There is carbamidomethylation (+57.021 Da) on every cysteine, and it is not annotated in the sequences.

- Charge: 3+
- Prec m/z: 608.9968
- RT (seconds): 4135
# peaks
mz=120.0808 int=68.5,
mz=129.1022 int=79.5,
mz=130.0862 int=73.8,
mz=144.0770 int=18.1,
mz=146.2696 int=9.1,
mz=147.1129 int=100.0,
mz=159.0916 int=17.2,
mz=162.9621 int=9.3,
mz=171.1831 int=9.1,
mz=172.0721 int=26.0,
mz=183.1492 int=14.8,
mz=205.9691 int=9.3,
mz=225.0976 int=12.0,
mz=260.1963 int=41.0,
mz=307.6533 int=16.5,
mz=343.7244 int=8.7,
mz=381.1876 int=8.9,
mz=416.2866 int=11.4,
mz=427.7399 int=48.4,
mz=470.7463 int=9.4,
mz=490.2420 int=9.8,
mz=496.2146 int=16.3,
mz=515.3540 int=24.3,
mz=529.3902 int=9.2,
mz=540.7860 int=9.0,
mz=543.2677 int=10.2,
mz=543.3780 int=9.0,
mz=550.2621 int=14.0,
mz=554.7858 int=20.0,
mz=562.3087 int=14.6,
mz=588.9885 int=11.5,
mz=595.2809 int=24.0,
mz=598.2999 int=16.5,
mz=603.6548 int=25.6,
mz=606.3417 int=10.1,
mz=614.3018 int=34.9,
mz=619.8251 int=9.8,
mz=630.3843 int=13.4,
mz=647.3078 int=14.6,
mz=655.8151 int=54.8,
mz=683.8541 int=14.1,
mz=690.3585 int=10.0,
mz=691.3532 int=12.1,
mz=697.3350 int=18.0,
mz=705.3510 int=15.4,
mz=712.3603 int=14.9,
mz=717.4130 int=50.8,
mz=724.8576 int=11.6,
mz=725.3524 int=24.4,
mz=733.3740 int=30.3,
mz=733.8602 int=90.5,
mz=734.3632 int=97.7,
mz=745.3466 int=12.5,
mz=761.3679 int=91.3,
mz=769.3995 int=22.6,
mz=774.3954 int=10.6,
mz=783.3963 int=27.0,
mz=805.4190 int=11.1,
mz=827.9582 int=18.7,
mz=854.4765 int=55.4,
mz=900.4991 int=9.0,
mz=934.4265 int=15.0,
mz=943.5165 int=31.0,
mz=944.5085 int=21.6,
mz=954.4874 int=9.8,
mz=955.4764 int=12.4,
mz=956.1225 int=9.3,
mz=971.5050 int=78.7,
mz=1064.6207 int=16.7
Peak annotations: y1 +K 147.1129; y2 +L 260.1963; y4 +GV 416.2866; y5 +V 515.3540; y6 +D 630.3843; y7 +S 717.4130; y8 +H 854.4765; y8(2+) 427.7399; y11(2+) +FPL 606.3417; b1 +(+43.01)-Q 172.0721; b4 +SQR 543.2677; b5 +A 614.3018; b5(2+) 307.6533; b6 +F 761.3679; b6(2+) 381.1876; b8 +PL 971.5050; b9(2+) +H 554.7858; b10(2+) +S 598.2999; b11(2+) +D 655.8151; b12(2+) +V 705.3510; b13(2+) +G 733.8602; b14(2+) +V 783.3963; y1-H2O 129.1022; y1-NH3 130.0862; b8-NH3 954.4874; b11-NH3(2+) 647.3078; b13-H2O(2+) 724.8576; b13-NH3(2+) 725.3524; b14-H2O(2+) 774.3954; a1 144.0770; a6 733.3740; a8 943.5165; internal HS 225.0976; internal PLHSD 550.2621; imm. F 120.0808; b13(2+)+i 734.3632
Top hit: (+43.01)-QSQRAFPLHSDVGVLK [0.90]
PTMs: carbamylation on the N-terminus | From protein: Coatomer subunit delta (LOC113505136, A0A7E5WRU4) | Protein positions: 342-357 | Precursor neutral mass: 1823.969 Da | Order taken from the database: S2-R4, P7-L8

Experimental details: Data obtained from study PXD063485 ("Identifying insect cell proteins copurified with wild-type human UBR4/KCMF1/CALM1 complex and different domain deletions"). Taxon: Trichoplusia ni. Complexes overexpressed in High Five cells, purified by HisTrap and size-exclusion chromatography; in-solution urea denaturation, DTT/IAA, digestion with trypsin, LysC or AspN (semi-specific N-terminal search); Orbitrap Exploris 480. Conditions of this sample: strain: High Five cells; material: purified recombinant human UBR4/KCMF1/CALM1 complex with copurified insect proteins; extract: HisTrap affinity and size-exclusion purification. The proteins had been digested by trypsin. Run on Orbitrap Exploris 480, fragmented with HCD.